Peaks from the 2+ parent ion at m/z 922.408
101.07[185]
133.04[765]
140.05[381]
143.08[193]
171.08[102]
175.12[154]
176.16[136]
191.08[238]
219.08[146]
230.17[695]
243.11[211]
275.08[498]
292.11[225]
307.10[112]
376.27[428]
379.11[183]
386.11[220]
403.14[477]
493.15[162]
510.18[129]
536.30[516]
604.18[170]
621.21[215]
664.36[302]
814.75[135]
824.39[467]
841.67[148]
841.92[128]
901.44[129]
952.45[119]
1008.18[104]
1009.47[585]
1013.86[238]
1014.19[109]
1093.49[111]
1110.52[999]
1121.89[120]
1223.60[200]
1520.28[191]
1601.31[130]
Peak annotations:
101.07	imm. Q
133.04	imm. C(cam)
191.08	a2
219.08	b2
230.17	intact tag
243.11	int. NQ
275.08	int. C(cam)N
376.27	y1
379.11	b3
403.14	int. C(cam)NQ
493.15	b4
536.30	y2
604.18	b5-17
621.21	b5
664.36	y3
824.39	y4
952.45	y5
1009.47	y6
1093.49	y7-17
1110.52	y7
1223.60	y8
Possible sequences:
#1 SMC(cam)NQITGQC(cam)QC(cam)K(tmt): 0.99
Formula: C68[13C]4H123N22[15N]O25S4
Share of listed intensity explained: 71%
Bonds covered: 11 of 12
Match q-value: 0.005
Protein match: Laminin subunit beta-1 (NEMVEDRAFT_v1g187372, A7S9X8)
Position in protein: 1075-1087
Observed mass: 1842.801 Da

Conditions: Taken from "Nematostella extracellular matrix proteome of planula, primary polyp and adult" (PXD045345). Origin (species): Nematostella vectensis. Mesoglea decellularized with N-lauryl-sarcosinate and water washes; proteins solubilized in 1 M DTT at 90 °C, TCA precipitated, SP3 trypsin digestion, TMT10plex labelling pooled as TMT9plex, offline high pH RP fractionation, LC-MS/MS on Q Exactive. Conditions of this sample: material: decellularized mesoglea (extracellular matrix). Cleavage enzyme: trypsin. MS used: Q Exactive.